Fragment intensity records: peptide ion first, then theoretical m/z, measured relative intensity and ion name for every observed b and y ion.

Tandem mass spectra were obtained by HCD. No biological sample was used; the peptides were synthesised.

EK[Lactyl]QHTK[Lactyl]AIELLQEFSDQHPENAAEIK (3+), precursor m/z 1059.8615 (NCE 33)
147.113	311	y1
260.197	301	y2
298.145	38	b4²⁺
330.166	136	b2
389.239	105	y3
448.727	42	b6²⁺
458.225	53	b3
460.277	101	y4
484.246	112	b7²⁺
504.759	94	y9²⁺
531.314	69	y5
540.788	92	b8²⁺
595.283	132	b4
605.309	298	b9²⁺
626.302	32	y11²⁺
645.357	69	y6
661.851	92	b10²⁺
669.818	34	y12²⁺
696.331	145	b5
718.393	24	b11²⁺
743.352	61	y13²⁺
774.399	52	y7
807.873	33	y14²⁺
846.944	44	b13²⁺
871.452	999	y8
896.447	179	b6
967.484	336	b7
1008.511	147	y9
1080.568	265	b8
1136.569	99	y10
1141.569	43	y20²⁺
1209.611	356	b9
1251.596	75	y11
1292.151	36	y22²⁺
1322.695	227	b10
1338.628	169	y12
1360.680	53	y23²⁺
1395.172	44	b23²⁺
1435.779	124	b11
1459.694	55	b24²⁺
1485.697	139	y13
1563.838	60	b12
1614.740	85	y14
1692.880	52	b13
1742.798	35	y15

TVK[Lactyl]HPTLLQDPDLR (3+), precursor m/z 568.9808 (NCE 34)
175.119	141	y1
201.123	132	b2
250.645	145	y4²⁺
288.203	999	y2
308.158	20	y5²⁺
318.179	35	b5²⁺
368.703	77	b6²⁺
401.239	67	b3
403.230	69	y3
425.245	26	b7²⁺
481.787	24	b8²⁺
500.283	928	y4
538.298	179	b4
615.310	208	y5
635.351	17	b5
736.399	92	b6
743.368	358	y6
752.910	21	y12²⁺
849.483	265	b7
856.452	103	y7
962.567	121	b8
969.536	42	y8
1070.584	28	y9
1167.637	179	y10

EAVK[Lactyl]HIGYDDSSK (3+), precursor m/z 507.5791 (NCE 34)
147.113	245	y1
201.087	78	b2
234.145	201	y2
321.177	373	y3
357.651	26	y6²⁺
436.204	278	y4
442.703	12	y8²⁺
511.233	454	y9²⁺
551.231	393	y5
611.291	569	y10²⁺
637.330	16	b5
660.825	123	y11²⁺
696.344	32	y12²⁺
714.294	235	y6
771.316	999	y7
884.400	586	y8
1021.458	290	y9
1221.575	13	y10

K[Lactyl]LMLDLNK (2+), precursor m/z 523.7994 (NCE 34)
147.113	211	y1
261.156	355	y2
314.207	372	b2
374.240	240	y3
445.248	383	b3
489.267	242	y4
558.332	47	b4
602.351	316	y5
673.359	83	b5
733.391	999	y6
786.443	11	b6
846.475	353	y7

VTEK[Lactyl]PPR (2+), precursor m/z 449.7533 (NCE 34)
175.119	498	y1
201.123	61	b2
272.172	127	y2
330.166	46	b3
369.224	999	y3
530.282	110	b4
698.383	395	y5

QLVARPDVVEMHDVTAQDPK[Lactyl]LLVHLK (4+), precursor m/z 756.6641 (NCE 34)
147.113	260	y1
242.150	180	b2
260.197	213	y2
341.218	84	b3
361.750	26	y6²⁺
397.256	460	y3
412.255	32	b4
496.324	378	y4
510.334	999	y8²⁺
554.311	97	b10²⁺
567.848	80	y9²⁺
568.357	80	b5
609.408	500	y5
688.361	69	b12²⁺
722.492	698	y6
745.875	497	b13²⁺
780.436	154	b7
795.409	252	b14²⁺
845.933	193	b15²⁺
879.505	62	b8
881.451	232	b16²⁺
922.608	231	y7
945.481	130	b17²⁺
978.573	108	b9
1002.994	561	b18²⁺
1019.661	759	y8
1051.520	137	b19²⁺
1107.616	359	b10
1134.688	160	y9
1151.578	99	b20²⁺
1238.656	283	b11
1333.784	37	y11
1375.715	43	b12
1490.742	44	b13

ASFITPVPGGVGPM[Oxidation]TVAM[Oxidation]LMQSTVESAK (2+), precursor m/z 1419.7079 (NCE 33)
147.113	753	y1
305.182	539	y3
306.145	999	b3
419.229	344	b4
434.225	715	y4
520.277	540	b5
533.293	501	y5
617.329	663	b6
634.341	340	y6
716.398	319	b7
721.373	738	y7
849.431	881	y8
980.472	385	y9
1062.013	829	y21²⁺
1093.556	341	y10
1111.547	392	y22²⁺
1311.628	823	y12
1858.944	539	b19

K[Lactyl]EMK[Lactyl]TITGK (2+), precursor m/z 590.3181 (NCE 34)
147.113	244	y1
204.134	457	y2
305.182	695	y3
330.166	465	b2
331.165	52	b4²⁺
418.266	249	y4
425.739	21	y7²⁺
461.206	353	b3
488.755	17	b7²⁺
519.314	383	y5
661.323	68	b4
719.430	350	y6
762.370	57	b5
850.470	999	y7
976.502	21	b7
979.513	455	y8

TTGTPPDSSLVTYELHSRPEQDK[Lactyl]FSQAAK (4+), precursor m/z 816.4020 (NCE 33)
147.113	105	y1
203.103	303	b2
218.150	83	y2
260.124	59	b3
289.187	62	y3
361.172	123	b4
417.246	22	y4
504.278	73	y5
567.617	45	y14³⁺
605.311	33	y15³⁺
651.346	33	y6
736.362	19	y18³⁺
738.876	22	y12²⁺
782.392	115	y13²⁺
850.921	245	y14²⁺
865.101	39	y22³⁺
903.444	36	y23³⁺
907.463	134	y15²⁺
920.443	35	b24³⁺
935.794	166	y24³⁺
968.145	999	y25³⁺
971.979	75	b18²⁺
971.984	75	y16²⁺
1053.516	112	y17²⁺
1054.518	66	y28³⁺
1104.040	244	y18²⁺
1153.574	174	y19²⁺
1210.116	65	y20²⁺
1253.632	28	y21²⁺
1297.148	42	y22²⁺
1320.632	39	b13
1320.643	39	y11
1354.662	77	y23²⁺
1403.188	105	y24²⁺